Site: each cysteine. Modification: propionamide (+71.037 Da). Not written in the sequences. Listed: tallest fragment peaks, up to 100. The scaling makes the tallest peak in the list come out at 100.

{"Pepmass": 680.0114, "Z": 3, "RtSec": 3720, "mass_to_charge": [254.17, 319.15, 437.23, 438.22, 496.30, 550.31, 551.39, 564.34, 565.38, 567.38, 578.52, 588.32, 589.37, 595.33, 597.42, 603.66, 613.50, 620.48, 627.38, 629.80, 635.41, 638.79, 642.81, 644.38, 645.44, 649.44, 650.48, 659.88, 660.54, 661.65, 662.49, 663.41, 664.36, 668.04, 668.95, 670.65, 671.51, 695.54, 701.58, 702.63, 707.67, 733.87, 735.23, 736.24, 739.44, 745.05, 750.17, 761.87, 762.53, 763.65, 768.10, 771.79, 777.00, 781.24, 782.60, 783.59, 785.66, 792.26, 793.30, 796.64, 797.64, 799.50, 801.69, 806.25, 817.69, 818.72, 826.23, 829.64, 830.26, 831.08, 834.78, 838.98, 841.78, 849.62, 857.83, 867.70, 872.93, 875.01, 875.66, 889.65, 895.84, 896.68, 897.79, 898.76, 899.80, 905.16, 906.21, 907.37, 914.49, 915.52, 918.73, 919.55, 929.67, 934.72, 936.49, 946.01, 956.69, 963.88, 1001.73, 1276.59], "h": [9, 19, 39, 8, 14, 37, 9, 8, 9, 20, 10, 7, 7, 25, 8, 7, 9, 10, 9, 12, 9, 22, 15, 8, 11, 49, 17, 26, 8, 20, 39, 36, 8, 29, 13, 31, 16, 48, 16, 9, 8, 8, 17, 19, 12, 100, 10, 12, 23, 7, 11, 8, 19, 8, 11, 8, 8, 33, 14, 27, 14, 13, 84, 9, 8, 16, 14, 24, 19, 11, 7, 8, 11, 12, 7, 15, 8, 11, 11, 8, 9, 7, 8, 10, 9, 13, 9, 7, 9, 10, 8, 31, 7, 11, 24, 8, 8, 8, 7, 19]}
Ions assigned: 437.23: y3 +FDR, 550.31: y4 +L, 649.44: y5 +V, 762.53: y6 +I, 620.48: y10²⁺, 806.25: y14²⁺, 849.62: y15²⁺ +S, 934.72: y17²⁺ +VA, 613.50: b7, 799.50: b9 +GE, 1276.59: b13, 638.79: b13²⁺, 695.54: b14²⁺ +I, 745.05: b15²⁺ +V, 801.69: b16²⁺ +L, 875.01: b17²⁺ +F, 438.22: y3 iso1, 551.39: y4 iso1, 650.48: y5 iso1, 763.65: y6 iso1
Rank 1: AVVASGQGEYQDAIVLFDR
How sure: 99%
PTMs: none; Precursor error: -2.1 ppm; Share of listed intensity explained: 34%; Bond coverage: 10 of 18; Measured neutral mass: 2037.012 Da; Order not shown by the fragments: A1-V2, V3-A4, G6-Q7, G8-E9, Y10-A13, D18-R19

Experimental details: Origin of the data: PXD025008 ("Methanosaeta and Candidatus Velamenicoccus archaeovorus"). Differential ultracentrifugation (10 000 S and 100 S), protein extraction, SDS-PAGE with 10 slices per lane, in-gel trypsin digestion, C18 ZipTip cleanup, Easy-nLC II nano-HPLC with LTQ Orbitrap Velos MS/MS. Sample details: run type: fraction series; organism: Methanosaeta and Candidatus Velamenicoccus archaeovorus (enrichment culture); material: cells; medium: methanogenic medium with limonene as carbon source; extract: 10 000 S pellet (10kS cells); fraction: gel slice 04. Digestion of the proteins employed trypsin. MS instrument: LTQ Orbitrap Velos | fragmentation: CID. Fragment tolerance: 0.5 m/z.